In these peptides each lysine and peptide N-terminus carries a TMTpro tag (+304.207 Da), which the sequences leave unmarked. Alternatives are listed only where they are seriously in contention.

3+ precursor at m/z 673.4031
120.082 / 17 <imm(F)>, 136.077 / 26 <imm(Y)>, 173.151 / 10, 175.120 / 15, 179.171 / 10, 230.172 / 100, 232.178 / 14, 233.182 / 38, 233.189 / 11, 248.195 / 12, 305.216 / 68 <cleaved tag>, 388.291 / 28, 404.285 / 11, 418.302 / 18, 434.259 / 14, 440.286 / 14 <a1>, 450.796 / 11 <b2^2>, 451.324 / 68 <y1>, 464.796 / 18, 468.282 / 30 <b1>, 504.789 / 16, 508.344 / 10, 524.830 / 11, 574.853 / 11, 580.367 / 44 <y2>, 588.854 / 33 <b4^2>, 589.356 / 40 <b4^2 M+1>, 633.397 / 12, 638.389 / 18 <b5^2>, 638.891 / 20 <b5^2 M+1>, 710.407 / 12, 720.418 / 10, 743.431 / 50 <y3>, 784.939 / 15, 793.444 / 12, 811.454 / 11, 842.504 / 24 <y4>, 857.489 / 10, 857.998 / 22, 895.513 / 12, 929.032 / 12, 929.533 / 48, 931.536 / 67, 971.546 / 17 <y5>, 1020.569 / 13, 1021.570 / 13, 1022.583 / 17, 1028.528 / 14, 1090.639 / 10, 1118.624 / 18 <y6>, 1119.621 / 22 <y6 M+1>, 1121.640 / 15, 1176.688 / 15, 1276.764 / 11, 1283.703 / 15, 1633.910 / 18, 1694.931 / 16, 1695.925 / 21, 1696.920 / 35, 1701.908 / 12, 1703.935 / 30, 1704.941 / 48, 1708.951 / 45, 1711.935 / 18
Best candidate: YKFEVYEK, very strong
Calculated mass: 2017.1706 Da | Error: +8.4 ppm | Protein match: Dihydrofolate reductase (Dhfr, P00375) | Protein positions: 178-185 | Order not shown by the fragments: none

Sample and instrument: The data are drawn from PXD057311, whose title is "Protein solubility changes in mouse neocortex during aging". The sample was prepared from Mus musculus. Experimental condition: run type: fraction series; material: neocortex; fraction: basic pH fraction 20. Protease: trypsin. Tandem mass spectra were obtained on Orbitrap Exploris 480 by means of HCD fragmentation.